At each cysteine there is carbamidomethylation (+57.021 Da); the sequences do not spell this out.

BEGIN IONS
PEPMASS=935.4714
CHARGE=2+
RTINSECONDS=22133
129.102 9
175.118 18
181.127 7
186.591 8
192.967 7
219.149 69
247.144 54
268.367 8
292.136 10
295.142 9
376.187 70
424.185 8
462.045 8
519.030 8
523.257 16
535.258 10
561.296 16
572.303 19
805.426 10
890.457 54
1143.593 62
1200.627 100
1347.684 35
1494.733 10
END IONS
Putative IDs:
* FVEFFGPGVSELSIADR: firm
Modified residues: none
Theoretical neutral mass: 1868.9309 Da
Mass error: -1.4 ppm
Share of listed intensity explained: 87%
From protein: Cytoplasmic aconitate hydratase (TRIADDRAFT_63287, B3RTH5)
Residues: 277-293
Precursor neutral mass: 1868.928 Da
Order taken from the database: F1-V2, P7-V9, S10-L12, S13-D16
Fragment matches:
175.12 → y1
219.15 → a2
247.14 → b2
295.14 → internal FF
376.19 → b3
424.19 → internal EFF
523.26 → b4
561.30 → y5
572.30 → y11++
890.46 → y8
1143.59 → y11
1200.63 → y12
1347.68 → y13
1494.73 → y14

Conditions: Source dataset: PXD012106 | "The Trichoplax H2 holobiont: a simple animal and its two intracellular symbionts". The biological source of the sample is Trichoplax sp. H2. Sample details: material: whole animals. Protease used: trypsin. Fragmentation was carried out by HCD, with Q Exactive as the instrument.